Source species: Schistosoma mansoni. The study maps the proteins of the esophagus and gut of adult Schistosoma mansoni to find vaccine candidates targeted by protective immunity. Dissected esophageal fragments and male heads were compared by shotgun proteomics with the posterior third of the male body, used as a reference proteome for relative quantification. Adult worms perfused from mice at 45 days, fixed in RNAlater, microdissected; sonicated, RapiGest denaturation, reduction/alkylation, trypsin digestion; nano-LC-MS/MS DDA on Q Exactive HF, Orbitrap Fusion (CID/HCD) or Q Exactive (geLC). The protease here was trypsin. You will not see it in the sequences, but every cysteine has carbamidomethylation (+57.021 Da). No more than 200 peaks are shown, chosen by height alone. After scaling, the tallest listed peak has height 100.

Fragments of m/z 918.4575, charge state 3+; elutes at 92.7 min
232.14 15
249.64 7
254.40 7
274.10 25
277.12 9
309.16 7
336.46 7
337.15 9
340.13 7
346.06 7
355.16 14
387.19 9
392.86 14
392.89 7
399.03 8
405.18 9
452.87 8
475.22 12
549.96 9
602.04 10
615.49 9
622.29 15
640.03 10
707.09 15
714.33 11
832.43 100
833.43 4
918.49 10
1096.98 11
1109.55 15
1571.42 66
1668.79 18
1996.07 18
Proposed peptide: SDAILGATADAVGVFEQFEPIFQDGR (90%)
Mods: none
Elemental formula: C123H185N31O41
Calculated monoisotopic mass: 2752.3344 Da
Precursor error: +5.9 ppm
Cleavages seen: 7 of 25
Neutral mass: 2752.351 Da
Residues whose order the peaks leave open: S1-A3, L5-V12, G13-E19, P20-I21, Q23-D24, G25-R26
Assigned peaks:
y2: 232.14
b3: 274.10
b4: 387.19
int(FEQ): 405.18
y4: 475.22
y5: 622.29
y7: 832.43
y7 M+1: 833.43
y14: 1668.79